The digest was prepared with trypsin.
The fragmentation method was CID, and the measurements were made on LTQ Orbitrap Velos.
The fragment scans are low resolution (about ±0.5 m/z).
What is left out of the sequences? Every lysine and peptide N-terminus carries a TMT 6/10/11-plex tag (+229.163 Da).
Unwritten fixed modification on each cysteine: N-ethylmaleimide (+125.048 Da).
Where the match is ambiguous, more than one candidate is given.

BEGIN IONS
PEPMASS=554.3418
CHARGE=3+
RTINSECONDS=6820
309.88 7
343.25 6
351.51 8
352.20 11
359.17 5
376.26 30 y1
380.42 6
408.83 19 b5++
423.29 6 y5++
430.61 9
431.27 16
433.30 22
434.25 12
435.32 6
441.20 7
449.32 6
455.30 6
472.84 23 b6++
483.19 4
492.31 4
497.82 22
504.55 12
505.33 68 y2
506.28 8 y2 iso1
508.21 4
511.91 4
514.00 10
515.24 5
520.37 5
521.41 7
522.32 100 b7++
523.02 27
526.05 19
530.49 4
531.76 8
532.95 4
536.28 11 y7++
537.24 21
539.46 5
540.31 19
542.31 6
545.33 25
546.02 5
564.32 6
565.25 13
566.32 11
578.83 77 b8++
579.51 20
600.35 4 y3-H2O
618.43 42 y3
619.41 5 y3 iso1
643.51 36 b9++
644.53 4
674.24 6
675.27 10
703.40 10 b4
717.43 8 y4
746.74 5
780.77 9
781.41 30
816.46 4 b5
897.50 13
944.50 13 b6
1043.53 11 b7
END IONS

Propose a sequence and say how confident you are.
WSSLLQVIEK
Match confidence: 99%

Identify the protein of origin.
E3 ubiquitin-protein ligase listerin (Ltn1, Q6A009), residues 712 to 721.